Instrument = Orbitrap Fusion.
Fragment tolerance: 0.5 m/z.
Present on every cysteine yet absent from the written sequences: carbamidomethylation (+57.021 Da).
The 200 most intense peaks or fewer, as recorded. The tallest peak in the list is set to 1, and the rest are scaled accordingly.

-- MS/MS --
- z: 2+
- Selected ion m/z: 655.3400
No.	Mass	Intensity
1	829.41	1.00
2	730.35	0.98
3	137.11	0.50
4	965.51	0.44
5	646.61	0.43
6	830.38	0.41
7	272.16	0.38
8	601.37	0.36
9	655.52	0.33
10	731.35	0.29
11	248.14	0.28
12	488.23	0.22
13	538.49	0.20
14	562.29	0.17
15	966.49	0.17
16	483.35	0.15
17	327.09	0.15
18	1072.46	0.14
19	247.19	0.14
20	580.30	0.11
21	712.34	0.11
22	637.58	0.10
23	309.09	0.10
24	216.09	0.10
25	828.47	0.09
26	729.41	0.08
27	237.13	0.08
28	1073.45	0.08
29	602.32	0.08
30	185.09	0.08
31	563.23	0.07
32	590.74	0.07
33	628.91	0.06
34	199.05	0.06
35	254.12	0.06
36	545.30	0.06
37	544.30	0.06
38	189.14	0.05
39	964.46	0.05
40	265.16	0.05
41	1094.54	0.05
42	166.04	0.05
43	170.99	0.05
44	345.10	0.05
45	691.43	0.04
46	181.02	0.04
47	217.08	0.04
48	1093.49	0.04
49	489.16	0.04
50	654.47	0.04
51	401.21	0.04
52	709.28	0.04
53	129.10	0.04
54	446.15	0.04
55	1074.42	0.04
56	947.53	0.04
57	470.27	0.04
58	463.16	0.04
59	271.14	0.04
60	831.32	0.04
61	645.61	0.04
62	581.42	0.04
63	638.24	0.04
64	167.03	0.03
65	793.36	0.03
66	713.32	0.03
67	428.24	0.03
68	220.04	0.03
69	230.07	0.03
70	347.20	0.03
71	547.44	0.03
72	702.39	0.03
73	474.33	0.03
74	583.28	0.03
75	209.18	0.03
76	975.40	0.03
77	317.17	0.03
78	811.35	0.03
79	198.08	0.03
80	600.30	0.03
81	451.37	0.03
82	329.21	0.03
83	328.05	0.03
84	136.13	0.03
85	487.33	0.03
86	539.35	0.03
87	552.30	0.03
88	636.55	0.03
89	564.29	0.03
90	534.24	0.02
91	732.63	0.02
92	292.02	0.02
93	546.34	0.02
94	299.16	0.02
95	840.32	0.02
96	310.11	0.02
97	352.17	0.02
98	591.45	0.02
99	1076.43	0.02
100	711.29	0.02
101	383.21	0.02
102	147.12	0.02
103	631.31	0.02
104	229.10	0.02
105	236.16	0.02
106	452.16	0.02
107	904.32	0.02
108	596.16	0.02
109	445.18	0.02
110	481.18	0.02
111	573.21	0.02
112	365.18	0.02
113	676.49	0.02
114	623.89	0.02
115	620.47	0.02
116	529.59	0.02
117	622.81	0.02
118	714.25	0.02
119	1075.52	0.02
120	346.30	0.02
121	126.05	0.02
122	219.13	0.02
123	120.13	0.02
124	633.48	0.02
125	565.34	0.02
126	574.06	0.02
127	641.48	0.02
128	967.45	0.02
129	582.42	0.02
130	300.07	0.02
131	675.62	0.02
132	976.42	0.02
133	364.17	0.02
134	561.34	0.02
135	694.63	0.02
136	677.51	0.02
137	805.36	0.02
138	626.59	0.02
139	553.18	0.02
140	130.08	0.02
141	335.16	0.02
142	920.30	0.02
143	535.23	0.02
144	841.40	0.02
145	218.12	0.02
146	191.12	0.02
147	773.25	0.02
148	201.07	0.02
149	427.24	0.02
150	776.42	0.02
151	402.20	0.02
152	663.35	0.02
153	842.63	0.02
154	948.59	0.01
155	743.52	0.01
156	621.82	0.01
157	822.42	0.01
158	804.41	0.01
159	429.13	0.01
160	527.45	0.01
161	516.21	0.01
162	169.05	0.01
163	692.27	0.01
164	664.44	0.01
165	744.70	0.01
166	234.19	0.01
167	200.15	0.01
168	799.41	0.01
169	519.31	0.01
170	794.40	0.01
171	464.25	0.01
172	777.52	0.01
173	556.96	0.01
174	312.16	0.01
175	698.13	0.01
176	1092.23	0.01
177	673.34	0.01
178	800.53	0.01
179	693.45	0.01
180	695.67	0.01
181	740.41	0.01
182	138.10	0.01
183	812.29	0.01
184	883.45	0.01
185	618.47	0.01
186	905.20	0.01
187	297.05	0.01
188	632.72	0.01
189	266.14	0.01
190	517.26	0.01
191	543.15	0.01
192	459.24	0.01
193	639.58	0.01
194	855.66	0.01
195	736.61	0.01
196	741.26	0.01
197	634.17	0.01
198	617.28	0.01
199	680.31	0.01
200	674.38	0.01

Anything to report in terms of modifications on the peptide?
Yes. On the peptide: a heavy SILAC label on K4 and a heavy SILAC label on R11.

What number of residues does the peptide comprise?
11 amino acid residues.

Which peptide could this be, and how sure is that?
ESQK(+8)VELSESR(+10) - 0.99

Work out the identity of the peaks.
185.09 -> y1; 272.16 -> y2; 401.21 -> y3; 488.23 -> y4; 601.37 -> y5; 730.35 -> y6; 829.41 -> y7; 965.51 -> y8; 483.35 -> y8^2; 1093.49 -> y9; 345.10 -> b3; 481.18 -> b4; 580.30 -> b5; 709.28 -> b6; 254.12 -> y2-18; 383.21 -> y3-18; 583.28 -> y5-18; 712.34 -> y6-18; 947.53 -> y8-18; 538.49 -> y9-18^2; 199.05 -> b2-18; 327.09 -> b3-18; 463.16 -> b4-18; 562.29 -> b5-18; 691.43 -> b6-18; 189.14 -> a2; 317.17 -> a3; 646.61 -> precursor-18^2; 402.20 -> y3 iso1; 489.16 -> y4 iso1; 581.42 -> b5 iso1; 602.32 -> y5 iso1; 692.27 -> b6-18 iso1; 731.35 -> y6 iso1; 830.38 -> y7 iso1; 948.59 -> y8-18 iso1; 966.49 -> y8 iso1

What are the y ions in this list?
y1, y2, y3, y4, y5, y6, y7, y8 and y9.

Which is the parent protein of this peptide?
DNA replication licensing factor MCM3 (MCM3, P25205), residues 733 to 743.

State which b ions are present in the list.
b3, b4, b5 and b6.

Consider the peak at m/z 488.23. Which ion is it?
Assignment for m/z 488.23: y4, i.e. the last 4 residues (SESR), charge 1+.